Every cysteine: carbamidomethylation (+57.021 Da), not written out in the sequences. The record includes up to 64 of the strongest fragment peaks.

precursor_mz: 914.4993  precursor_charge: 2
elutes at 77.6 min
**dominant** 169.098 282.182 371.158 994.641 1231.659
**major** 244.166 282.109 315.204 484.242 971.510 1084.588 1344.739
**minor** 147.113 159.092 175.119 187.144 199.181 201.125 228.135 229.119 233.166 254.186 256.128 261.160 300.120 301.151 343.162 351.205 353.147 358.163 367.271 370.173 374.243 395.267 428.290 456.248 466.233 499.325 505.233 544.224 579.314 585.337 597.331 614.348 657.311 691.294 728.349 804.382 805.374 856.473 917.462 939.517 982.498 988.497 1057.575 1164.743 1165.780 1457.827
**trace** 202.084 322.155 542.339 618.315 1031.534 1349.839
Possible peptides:
1. N[Deamidated]SPAIIFIDEIDAIAPK | 0.80
2. N[Deamidated]SPAILFIDEIDAIAPK | 0.20
The sequence fits with Ile and with Leu.
Measured neutral mass: 1826.984 Da
Fragment ions (first sequence): 371.16 b4+, 1231.66 y11+, 169.10 internal-PA, 282.18 internal-PAI, 1344.74 y12+, 315.20 y3+, 484.24 b5+, 244.17 y2+, 1084.59 y10+, 971.51 y9+, 282.11 b3-H2O+, 499.33 y5+, 300.12 b3+, 466.23 b5-H2O+, 353.15 b4-H2O+, 256.13 internal-SPA, 856.47 y8+, 395.27 internal-PAII, 597.33 b6+, 358.16 internal-IDE, 428.29 y4+, 147.11 y1+, 343.16 a4+, 579.31 b6-H2O+, 233.17 internal-IF-CO, 201.13 internal-ID-CO, 229.12 internal-ID, 1457.83 y13+, 456.25 a5+, 374.24 internal-IIF, 614.35 y6+, 261.16 internal-IF, 505.23 internal-FIDE, 542.34 internal-PAIIF

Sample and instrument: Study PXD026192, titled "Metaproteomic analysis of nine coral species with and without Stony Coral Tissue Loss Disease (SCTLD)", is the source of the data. The sample: organism: Diploria labyrinthiformis; material: coral nubbin (tissue with skeleton). Proteolysis: trypsin. The instrument used was Orbitrap Fusion Lumos.